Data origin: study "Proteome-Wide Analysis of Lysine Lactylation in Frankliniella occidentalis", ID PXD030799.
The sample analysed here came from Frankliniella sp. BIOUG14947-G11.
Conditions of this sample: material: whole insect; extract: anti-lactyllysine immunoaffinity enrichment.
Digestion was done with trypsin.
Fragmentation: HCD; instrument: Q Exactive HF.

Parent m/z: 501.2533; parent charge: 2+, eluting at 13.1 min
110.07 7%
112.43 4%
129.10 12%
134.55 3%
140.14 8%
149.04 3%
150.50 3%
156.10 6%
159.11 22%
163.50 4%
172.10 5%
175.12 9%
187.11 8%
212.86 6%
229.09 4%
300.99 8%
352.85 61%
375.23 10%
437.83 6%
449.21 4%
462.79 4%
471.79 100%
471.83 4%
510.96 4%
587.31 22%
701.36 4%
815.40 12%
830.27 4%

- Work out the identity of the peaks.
  y1: 175.12
y2: 375.23
y4: 587.31
y5: 701.36
y6: 815.40
b2: 187.11
a2: 159.11

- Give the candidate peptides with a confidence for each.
  SVNNPDK(lac)R
Est. probability: 0.90